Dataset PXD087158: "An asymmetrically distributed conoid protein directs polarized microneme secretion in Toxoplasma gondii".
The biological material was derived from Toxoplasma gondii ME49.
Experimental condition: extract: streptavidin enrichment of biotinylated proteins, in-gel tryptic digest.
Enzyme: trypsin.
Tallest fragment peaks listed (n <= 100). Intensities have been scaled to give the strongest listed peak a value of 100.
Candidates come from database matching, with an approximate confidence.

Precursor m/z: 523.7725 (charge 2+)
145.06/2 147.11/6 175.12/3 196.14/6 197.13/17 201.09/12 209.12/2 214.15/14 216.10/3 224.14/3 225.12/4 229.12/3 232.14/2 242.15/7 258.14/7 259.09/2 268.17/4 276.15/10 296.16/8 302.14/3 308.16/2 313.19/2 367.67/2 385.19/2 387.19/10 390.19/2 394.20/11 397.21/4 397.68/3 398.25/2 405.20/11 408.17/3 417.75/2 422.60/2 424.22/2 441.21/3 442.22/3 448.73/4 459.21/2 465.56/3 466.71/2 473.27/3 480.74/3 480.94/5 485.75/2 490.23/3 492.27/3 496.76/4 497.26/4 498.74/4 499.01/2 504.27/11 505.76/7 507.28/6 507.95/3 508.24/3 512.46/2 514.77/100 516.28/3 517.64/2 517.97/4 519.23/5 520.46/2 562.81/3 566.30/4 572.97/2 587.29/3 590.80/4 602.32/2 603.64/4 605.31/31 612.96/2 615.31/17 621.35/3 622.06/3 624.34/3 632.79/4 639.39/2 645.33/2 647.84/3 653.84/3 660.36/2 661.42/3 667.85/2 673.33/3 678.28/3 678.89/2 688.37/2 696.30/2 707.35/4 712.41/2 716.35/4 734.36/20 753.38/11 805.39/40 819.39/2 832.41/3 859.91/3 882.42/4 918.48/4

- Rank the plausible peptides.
  1) QLAETVEEK (high)

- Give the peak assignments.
  514.77 (prec-H2O++), 805.39 (y7+), 605.31 (y5+), 734.36 (y6+), 214.15 (a2+), 201.09 (int(AE)), 504.27 (y4+), 394.20 (y7-H2O++), 753.38 (b7-H2O+), 405.20 (y3+), 276.15 (y2+), 387.19 (y3-H2O+), 296.16 (b3-NH3+), 242.15 (b2+), 258.14 (y2-H2O+), 147.11 (y1+), 918.48 (y8+), 716.35 (y6-H2O+), 225.12 (b2-NH3+), 882.42 (b8-H2O+), 302.14 (int(AET)), 624.34 (b6-H2O+), 229.12 (int(VE)), 224.14 (b2-H2O+), 313.19 (b3+), 459.21 (int(ETVE)), 424.22 (b4-H2O+), 259.09 (int(EE))

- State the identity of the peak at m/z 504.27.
  m/z 504.27 = y4+; the last 4 residues (VEEK), charge 1+.